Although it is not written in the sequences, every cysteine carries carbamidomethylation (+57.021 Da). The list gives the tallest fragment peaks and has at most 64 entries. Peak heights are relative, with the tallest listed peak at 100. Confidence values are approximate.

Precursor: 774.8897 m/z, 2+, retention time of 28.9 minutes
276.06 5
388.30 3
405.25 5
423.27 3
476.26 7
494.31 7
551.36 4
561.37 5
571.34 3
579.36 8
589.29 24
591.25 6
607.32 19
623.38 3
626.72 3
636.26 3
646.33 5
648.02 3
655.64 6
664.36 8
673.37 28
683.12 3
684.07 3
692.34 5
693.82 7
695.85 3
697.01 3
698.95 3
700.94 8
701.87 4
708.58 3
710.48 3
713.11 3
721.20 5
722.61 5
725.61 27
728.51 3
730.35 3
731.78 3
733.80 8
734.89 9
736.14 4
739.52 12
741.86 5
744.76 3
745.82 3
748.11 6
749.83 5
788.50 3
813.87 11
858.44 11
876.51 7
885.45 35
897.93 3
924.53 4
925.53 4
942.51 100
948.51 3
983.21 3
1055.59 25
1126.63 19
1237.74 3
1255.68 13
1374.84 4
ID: [+27.9949]-HKEAIGPDGEVVNR
P(correct): 75%
Also possible: HK[+27.9949]EAIGPDGEVVNR 5%
Same sequence; the site is what is uncertain.
Neutral mass: 1547.765 Da
Labelled peaks under the best match:
mz,ion
388.30,y3
405.25,b3-H2O
423.27,b3
476.26,b4-H2O
494.31,b4
579.36,a5
589.29,b5-H2O
607.32,b5
646.33,b6-H2O
664.36,b6
673.37,y6
788.50,y7
858.44,b8-H2O
876.51,b8
885.45,y8
924.53,y9-H2O
942.51,y9
1055.59,y10
1126.63,y11
1237.74,y12-H2O
1255.68,y12
1374.84,b13

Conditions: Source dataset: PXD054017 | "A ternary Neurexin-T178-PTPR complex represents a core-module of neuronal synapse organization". The study covers Mus musculus and Rattus norvegicus. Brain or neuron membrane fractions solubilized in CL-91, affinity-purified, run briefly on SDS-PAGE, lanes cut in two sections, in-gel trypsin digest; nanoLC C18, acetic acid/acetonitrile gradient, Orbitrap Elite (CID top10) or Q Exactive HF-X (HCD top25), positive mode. Conditions of this sample: material: brain membrane fraction; treatment: affinity purification with anti-RTN4R; method: Orbitrap Elite, CID top10. Enzyme used for proteolysis: trypsin. Fragment masses are of low resolution, good to about 0.5 m/z.